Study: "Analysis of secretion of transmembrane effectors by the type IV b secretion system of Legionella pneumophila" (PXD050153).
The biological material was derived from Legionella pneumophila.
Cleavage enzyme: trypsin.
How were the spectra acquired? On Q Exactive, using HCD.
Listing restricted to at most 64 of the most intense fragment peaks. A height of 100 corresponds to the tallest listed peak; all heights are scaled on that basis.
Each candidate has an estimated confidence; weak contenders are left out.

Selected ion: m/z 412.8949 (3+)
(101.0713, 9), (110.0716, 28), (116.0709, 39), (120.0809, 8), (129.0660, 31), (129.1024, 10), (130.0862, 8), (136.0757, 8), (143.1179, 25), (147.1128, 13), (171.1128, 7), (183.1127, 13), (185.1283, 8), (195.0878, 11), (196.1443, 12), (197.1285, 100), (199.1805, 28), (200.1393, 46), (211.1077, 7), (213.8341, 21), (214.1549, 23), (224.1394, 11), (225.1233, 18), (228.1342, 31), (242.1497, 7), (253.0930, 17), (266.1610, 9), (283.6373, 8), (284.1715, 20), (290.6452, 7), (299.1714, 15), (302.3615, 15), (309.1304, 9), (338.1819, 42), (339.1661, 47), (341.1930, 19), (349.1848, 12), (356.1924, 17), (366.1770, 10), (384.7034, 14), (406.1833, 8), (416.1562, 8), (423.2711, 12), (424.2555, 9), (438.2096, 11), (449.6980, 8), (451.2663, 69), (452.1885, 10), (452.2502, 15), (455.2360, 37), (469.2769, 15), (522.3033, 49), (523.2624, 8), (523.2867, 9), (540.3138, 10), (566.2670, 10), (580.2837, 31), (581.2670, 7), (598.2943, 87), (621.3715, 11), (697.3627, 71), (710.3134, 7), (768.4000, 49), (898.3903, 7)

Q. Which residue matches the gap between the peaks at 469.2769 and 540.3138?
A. They sit 71.0369 apart, and that matches alanine (A) (residue mass 71.0371).

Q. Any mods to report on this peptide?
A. Yes. The peptide carries the following: methylation on E7.

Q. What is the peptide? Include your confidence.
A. QINLAVE(me)NGHK - 90%

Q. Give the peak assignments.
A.
  598.2943 y5
  697.3627 y6
  451.2663 b4-H2O
  768.4000 y7
  522.3033 b5-H2O
  339.1661 b3-NH3
  200.1393 IN-CO internal
  338.1819 b3-H2O
  455.2360 y4
  228.1342 IN internal
  580.2837 y5-H2O
  110.0716 imm(H)
  143.1179 AV-CO internal
  214.1549 a2
  284.1715 y2
  341.1930 y3
  225.1233 b2-NH3
  356.1924 b3
  469.2769 b4
  299.1714 NLA internal
  452.2502 b4-NH3
  384.7034 y7++
  147.1128 y1
  349.1848 y6++
  438.2096 y4-NH3
  621.3715 b6-H2O
  195.0878 GH internal
  224.1394 b2-H2O
  452.1885 E(me)NGH internal
  129.1024 y1-H2O
  540.3138 b5
  101.0713 a1
  309.1304 NGH internal
  523.2867 b5-NH3
  266.1610 y2-H2O
  185.1283 LA internal
  130.0862 y1-NH3
  171.1128 AV internal
  242.1497 b2
  290.6452 y5-H2O++
  581.2670 y5-NH3

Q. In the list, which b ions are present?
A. b2, b3, b4 and b5.